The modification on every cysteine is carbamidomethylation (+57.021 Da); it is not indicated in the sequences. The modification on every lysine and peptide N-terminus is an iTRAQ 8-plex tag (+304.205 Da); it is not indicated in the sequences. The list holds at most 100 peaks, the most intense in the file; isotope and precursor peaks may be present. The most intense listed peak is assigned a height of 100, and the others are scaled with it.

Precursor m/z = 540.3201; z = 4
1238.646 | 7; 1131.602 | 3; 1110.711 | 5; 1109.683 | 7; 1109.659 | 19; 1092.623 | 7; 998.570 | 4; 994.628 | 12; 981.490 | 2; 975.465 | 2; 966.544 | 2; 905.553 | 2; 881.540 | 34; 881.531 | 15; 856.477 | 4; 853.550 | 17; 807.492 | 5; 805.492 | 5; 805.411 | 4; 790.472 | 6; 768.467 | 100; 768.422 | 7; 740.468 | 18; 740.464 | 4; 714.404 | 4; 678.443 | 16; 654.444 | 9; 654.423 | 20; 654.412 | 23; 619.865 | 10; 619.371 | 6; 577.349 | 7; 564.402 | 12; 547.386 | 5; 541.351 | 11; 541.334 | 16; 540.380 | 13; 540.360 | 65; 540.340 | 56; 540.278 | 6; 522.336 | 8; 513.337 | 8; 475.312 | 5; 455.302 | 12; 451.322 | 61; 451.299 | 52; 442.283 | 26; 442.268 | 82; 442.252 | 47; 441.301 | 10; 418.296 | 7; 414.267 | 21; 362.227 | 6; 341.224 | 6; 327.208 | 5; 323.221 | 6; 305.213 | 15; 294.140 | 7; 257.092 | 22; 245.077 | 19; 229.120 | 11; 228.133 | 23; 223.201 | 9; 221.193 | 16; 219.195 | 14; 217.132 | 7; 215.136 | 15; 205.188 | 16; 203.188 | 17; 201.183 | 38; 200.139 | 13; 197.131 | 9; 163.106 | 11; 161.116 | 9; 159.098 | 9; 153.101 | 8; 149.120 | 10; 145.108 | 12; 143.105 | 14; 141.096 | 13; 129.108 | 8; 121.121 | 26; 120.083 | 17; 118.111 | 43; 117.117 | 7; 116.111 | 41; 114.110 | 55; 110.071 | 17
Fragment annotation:
  110.07 imm(H)
  114.11 reporter ion
  116.11 reporter ion
  117.12 reporter ion
  118.11 reporter ion
  121.12 reporter ion
  305.21 whole tag
  442.27 b1
  451.32 y1
  513.34 a2
  547.39 y2-NH3
  564.40 y2
  619.87 b8++
  654.42 b3
  678.44 y3
  740.47 a4
  768.47 b4
  790.47 y4-NH3
  807.49 y4
  853.55 a5
  881.54 b5
  994.63 b6
  1092.62 b7-NH3
  1109.66 b7
Top hit: HVLNLLDEIENIK (high, 99%)
Modifications: only the fixed ones
Precursor error: -4.9 ppm
Matched intensity: 43%
From protein: Exocyst complex component Sec8 (EXOC4, A0ABI7WRG9)
Taxon: Felis catus
Neutral mass: 2157.251 Da
Residues the ladder does not order: V2-L3

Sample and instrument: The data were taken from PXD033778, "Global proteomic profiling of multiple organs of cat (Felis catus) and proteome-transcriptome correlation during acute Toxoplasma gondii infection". Taxonomy: Felis catus. The proteins had been digested by trypsin. Mass spectrometer used: TripleTOF 5600.